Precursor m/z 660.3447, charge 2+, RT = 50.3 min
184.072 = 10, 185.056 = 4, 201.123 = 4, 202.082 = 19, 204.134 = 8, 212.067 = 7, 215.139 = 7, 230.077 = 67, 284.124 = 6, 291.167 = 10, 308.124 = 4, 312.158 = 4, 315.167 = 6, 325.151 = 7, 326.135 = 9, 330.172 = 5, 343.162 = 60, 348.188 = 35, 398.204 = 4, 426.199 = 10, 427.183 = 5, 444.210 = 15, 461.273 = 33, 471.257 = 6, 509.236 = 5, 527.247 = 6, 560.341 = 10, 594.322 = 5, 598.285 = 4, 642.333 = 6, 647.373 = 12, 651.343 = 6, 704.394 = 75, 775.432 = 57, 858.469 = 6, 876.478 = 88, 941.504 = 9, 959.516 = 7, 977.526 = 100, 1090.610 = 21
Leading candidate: NDLTTAGSVLGSGK
Estimated confidence: 99%
Other contenders: nothing close
Modifications: none; Molecular formula: C54H94N16O22; Error: +1.5 ppm; Share of listed intensity explained: 91%; Bond coverage: 11 of 13; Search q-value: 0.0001; Protein match: Maintenance of Photosystem II under High light 2 C-terminal domain-containing protein (KIW84_041312, A0A9D4X9L1); Protein positions: 127-140; Organism: Pisum sativum; Measured neutral mass: 1318.675 Da; Residues whose order the peaks leave open: N1-D2, G13-K14
Matched peaks: 977.526: y11, 876.478: y10, 704.394: y8, 230.077: b2, 343.162: b3, 775.432: y9, 348.188: y4, 461.273: y5, 1090.610: y12, 202.082: a2, 444.210: b4, 647.373: y7, 291.167: y3, 560.341: y6, 426.199: b4-H2O, 326.135: b3-NH3, 204.134: y2, 212.067: b2-H2O, 959.516: y11-H2O, 325.151: b3-H2O, 215.139: internal LT, 651.343: precursor-H2O++, 527.247: b5-H2O, 858.469: y10-H2O, 315.167: a3, 427.183: b4-NH3, 594.322: y13-H2O++, 598.285: b6-H2O

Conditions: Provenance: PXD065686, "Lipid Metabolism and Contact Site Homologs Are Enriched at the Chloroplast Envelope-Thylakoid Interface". The origin of the sample is Lathyrus oleraceus. Conditions of this sample: material: chloroplast membrane fraction; extract: sucrose gradient membrane fraction, in-gel tryptic digest. Digestion protease: trypsin. Spectra from Orbitrap Eclipse.